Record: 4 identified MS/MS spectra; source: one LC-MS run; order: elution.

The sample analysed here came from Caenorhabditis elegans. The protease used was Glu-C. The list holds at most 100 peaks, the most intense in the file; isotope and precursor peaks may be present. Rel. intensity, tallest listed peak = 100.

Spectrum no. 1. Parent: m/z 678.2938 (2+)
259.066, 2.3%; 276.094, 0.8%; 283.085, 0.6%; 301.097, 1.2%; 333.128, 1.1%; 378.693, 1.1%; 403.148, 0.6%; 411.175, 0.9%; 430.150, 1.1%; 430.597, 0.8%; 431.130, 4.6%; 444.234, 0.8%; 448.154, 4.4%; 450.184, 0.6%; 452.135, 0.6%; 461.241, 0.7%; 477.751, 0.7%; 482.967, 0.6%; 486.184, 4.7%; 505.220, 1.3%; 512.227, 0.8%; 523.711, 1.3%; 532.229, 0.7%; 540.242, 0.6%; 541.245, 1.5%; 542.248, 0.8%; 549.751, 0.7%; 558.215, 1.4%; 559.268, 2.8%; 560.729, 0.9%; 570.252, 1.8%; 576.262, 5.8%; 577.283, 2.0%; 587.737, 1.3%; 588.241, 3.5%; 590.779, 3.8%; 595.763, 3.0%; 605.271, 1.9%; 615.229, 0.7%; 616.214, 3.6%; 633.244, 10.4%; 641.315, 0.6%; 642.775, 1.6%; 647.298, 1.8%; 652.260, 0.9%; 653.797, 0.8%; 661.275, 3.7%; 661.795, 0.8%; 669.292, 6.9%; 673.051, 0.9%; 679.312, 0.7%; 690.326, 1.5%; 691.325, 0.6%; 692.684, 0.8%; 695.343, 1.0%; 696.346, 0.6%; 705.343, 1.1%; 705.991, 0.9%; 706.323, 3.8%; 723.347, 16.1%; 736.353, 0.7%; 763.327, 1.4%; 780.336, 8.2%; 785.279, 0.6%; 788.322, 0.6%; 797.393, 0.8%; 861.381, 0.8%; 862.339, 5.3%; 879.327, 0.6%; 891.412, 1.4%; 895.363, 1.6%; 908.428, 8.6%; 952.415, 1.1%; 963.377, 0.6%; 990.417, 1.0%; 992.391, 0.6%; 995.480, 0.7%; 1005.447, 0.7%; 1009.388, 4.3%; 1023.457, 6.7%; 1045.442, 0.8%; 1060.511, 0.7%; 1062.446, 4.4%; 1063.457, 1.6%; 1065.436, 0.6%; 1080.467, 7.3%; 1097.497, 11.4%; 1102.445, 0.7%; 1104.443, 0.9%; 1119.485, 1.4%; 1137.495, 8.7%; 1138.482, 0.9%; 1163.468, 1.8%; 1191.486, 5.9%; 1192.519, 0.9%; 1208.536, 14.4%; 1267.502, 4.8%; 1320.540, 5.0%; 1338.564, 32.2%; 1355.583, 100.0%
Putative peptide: AFKNDFGQDGQE
Estimated probability: 99%
Other possibilities: -
Chemical formula: C58H82N16O22; Monoisotopic mass: 1354.5790 Da; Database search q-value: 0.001; Protein match: vesicle-fusing ATPase (vps-4, Q9BL83); Stretches of unproven order: N4-F6, G7-Q8
Peak identities:
633.244,y6
1009.388,y9
1137.495,y10
642.775,y11^2
723.347,b6
908.428,b8
1023.457,b9
512.227,b9^2
1080.467,b10
1208.536,b11
558.215,y5-18
1119.485,y10-18
560.729,y10-17^2
705.343,b6-18
706.323,b6-17
891.412,b8-17
1005.447,b9-18
532.229,b10-17^2
595.763,b11-18^2
669.292,parent-18^2
1355.583,parent

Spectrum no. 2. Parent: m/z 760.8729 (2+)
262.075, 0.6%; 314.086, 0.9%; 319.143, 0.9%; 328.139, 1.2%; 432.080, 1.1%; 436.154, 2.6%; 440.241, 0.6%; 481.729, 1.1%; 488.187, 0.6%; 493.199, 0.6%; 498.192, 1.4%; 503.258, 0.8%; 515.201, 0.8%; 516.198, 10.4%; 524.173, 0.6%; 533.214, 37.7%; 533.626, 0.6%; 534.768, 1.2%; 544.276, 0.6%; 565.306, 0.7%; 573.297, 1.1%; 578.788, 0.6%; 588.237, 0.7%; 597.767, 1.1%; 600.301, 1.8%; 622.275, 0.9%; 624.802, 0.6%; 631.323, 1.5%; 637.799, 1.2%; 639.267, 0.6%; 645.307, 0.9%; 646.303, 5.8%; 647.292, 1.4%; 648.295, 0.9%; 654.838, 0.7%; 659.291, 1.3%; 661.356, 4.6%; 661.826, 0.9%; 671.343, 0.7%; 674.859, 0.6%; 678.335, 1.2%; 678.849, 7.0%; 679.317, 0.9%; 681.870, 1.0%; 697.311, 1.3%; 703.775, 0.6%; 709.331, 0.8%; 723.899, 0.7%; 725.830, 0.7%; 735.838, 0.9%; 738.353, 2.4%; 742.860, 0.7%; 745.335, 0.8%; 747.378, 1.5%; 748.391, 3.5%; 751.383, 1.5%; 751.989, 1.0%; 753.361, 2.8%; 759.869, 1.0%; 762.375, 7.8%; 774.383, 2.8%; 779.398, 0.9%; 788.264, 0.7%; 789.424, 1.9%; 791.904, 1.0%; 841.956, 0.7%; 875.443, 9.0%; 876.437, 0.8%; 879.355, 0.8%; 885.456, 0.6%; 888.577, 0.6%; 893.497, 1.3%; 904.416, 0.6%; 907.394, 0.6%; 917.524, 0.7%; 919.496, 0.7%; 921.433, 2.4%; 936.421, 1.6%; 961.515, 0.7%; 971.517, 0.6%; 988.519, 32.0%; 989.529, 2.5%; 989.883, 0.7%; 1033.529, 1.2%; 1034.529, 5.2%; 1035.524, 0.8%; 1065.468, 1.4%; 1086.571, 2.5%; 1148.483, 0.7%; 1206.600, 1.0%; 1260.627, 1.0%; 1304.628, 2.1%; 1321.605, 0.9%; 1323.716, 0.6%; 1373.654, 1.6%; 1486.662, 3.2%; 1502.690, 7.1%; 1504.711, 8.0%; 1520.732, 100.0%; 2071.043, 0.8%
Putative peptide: AQQKGSFQLPSSNE
Estimated probability: 90%
Other possibilities: -
Chemical formula: C64H101N19O24; Monoisotopic mass: 1519.7267 Da; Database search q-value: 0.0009; Protein match: Putative H/ACA ribonucleoprotein complex subunit 4 (dkc-1, O17919); Stretches of unproven order: A1-K4, G5-S6, P10-N13
Peak identities:
533.214,y5
646.303,y6
921.433,y8
1065.468,y10
600.301,b6
747.378,b7
875.443,b8
988.519,b9
1373.654,b13
515.201,y5-18
516.198,y5-17
904.416,y8-17
1304.628,y12-17
534.768,b10-17^2
678.335,b13-18^2
1520.732,parent
989.529,b9 M+1

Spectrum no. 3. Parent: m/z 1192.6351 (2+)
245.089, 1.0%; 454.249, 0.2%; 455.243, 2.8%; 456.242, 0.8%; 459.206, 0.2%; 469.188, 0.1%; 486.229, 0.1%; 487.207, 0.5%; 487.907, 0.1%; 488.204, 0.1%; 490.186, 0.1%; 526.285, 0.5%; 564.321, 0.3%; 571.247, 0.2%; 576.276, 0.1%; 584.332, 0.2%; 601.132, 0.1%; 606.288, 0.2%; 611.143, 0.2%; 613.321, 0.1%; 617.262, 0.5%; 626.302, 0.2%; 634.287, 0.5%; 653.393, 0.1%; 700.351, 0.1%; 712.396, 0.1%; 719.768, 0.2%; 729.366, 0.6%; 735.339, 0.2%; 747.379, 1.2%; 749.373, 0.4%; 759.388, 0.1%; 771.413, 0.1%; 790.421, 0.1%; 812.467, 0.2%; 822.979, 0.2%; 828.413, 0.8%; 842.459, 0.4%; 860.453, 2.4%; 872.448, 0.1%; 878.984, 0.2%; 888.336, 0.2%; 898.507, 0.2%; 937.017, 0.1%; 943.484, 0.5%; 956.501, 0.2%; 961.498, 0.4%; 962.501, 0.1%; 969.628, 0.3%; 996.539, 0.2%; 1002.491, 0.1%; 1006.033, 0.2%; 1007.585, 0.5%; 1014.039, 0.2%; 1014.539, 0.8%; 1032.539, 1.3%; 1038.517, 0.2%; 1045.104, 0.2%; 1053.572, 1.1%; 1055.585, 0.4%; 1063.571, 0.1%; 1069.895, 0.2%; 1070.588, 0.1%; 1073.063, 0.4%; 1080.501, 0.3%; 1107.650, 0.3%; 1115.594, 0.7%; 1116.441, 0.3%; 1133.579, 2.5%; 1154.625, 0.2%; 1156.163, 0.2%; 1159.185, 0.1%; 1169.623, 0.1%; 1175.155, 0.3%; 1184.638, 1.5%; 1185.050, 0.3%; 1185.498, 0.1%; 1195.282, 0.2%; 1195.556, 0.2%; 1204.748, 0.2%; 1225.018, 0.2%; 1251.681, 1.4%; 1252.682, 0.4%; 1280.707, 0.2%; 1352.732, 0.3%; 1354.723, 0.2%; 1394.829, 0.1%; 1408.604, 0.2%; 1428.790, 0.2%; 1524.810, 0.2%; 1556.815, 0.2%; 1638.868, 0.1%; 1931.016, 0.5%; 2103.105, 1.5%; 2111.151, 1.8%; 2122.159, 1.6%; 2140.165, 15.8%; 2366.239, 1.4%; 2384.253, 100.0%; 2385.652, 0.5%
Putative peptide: TAADQFIITATPVVQKSSAPIPE
Estimated probability: 90%
Other possibilities: -
Chemical formula: C107H174N26O35; Monoisotopic mass: 2383.2635 Da; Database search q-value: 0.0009; Protein match: La-related protein 1 (larp-1, D5MCN2); Stretches of unproven order: T1-Q5, P22-E23
Peak identities:
455.243,y4
526.285,y5
613.321,y6
700.351,y7
956.501,y9
1055.585,y10
1154.625,y11
1251.681,y12
1352.732,y13
712.396,y14^2
1524.810,y15
487.207,b5
634.287,b6
747.379,b7
860.453,b8
961.498,b9
1032.539,b10
1133.579,b11
1428.790,b14
1556.815,b15
1014.039,b20^2
2140.165,b21
1070.588,b21^2
617.262,b6-17
729.366,b7-18
943.484,b9-18
1014.539,b10-18
1115.594,b11-18
2122.159,b21-18
606.288,a6
456.242,y4 M+1
962.501,b9 M+1
1252.682,y12 M+1

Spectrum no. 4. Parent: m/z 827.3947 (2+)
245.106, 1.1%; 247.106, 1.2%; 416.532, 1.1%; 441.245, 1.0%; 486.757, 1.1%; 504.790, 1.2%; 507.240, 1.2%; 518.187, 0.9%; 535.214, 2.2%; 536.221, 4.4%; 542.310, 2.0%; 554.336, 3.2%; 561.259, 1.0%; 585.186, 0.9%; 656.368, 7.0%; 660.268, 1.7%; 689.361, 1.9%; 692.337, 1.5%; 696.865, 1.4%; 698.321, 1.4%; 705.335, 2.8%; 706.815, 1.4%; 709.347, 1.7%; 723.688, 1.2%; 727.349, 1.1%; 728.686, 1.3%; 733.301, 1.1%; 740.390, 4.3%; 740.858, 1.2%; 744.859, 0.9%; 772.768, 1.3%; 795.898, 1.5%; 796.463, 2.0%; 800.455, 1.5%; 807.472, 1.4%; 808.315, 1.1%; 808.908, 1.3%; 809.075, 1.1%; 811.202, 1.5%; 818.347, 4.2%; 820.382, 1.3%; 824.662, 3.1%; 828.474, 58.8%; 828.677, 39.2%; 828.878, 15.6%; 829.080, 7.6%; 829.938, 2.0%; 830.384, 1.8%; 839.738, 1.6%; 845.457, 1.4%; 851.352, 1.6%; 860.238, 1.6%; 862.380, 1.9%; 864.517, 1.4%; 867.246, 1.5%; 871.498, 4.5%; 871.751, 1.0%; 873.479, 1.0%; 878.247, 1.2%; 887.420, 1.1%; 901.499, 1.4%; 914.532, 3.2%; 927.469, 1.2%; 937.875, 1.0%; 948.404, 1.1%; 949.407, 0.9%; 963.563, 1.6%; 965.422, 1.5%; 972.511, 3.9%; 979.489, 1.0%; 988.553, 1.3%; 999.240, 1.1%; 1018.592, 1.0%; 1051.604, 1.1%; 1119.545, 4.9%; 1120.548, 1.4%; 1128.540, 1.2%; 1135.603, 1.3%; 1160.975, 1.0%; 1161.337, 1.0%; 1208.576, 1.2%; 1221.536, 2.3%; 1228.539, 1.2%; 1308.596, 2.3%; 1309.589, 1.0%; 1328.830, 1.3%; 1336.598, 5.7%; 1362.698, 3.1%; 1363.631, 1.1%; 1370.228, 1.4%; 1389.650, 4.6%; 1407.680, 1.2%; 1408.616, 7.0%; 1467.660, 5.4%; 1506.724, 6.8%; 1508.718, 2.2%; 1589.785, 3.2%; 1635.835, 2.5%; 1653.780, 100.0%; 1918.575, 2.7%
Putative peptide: VSSNM(ox)PWFKGWAVE
Estimated probability: 90%
Other possibilities: -
Chemical formula: C77H108N18O21S; Monoisotopic mass: 1652.7657 Da; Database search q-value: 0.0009; Protein match: Elongation factor 1-alpha (eef-1A.1, P53013); Stretches of unproven order: V1-S2, S3-M5, P6-W7, G10-W11, A12-V13
Peak identities:
561.259,y5
689.361,y6
1119.545,y9
1467.660,y12
535.214,b5
818.347,b7
965.422,b8
1336.598,b11
1506.724,b13
1363.631,y11-17
518.187,b5-17
948.404,b8-17
1389.650,b12-18
744.859,b13-18^2
949.407,b8-17 M+1
1120.548,y9 M+1